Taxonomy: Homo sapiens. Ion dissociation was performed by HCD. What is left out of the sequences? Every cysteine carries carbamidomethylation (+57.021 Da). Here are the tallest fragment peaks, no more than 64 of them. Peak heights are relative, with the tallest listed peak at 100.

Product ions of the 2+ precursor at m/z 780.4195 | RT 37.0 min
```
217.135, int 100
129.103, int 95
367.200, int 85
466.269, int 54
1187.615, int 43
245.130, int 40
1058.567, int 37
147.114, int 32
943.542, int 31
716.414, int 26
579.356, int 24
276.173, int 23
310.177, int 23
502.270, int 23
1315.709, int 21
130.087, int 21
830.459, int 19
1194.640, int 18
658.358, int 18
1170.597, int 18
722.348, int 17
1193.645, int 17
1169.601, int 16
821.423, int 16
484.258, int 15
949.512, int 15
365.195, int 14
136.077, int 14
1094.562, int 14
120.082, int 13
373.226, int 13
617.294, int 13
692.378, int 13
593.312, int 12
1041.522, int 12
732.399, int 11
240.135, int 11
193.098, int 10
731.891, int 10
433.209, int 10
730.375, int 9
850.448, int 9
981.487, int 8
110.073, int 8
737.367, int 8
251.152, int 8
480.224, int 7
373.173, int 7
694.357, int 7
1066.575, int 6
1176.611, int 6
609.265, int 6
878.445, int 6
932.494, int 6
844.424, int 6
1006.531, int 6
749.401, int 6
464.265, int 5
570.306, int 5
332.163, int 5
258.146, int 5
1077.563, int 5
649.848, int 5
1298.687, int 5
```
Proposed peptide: PFKEDLNHLVGYK (99%)
Calculated monoisotopic mass: 1558.8144 Da | Backbone bonds with an ion: 12 of 12 | Protein match: Nucleotide triphosphate diphosphatase NUDT15 (NUDT15, Q9NV35) | Protein's organism: Homo sapiens | Stretches of unproven order: none
Interpreted peaks: 110.073 (Imm-H); 120.082 (Imm-F); 129.103 (y_1-H2O+); 130.087 (y_1-NH3+); 136.077 (Imm-Y); 147.114 (y_1+); 217.135 (a_2+); 240.135 (internal KE-H2O); 245.130 (b_2+); 251.152 (internal HL); 258.146 (internal KE); 276.173 (internal FK); 310.177 (y_2+); 365.195 (internal LNH); 367.200 (y_3+); 373.173 (internal KED); 373.226 (b_3+); 464.265 (internal NHLV); 466.269 (y_4+); 480.224 (internal DLNH); 484.258 (b_4-H2O+); 502.270 (b_4+); 579.356 (y_5+); 617.294 (b_5+); 649.848 (y_11-NH3++); 658.358 (y_11++); 716.414 (y_6+); 730.375 (b_6+); 731.891 (y_12++); 732.399 (y_12++ 13C); 830.459 (y_7+); 844.424 (b_7+); 943.542 (y_8+); 981.487 (b_8+); 1058.567 (y_9+); 1066.575 (a_9+); 1094.562 (b_9+); 1169.601 (y_10-H2O+); 1170.597 (y_10-NH3+); 1176.611 (b_10-NH3+); 1187.615 (y_10+); 1193.645 (b_10+); 1194.640 (b_10+ 13C); 1298.687 (y_11-NH3+); 1315.709 (y_11+)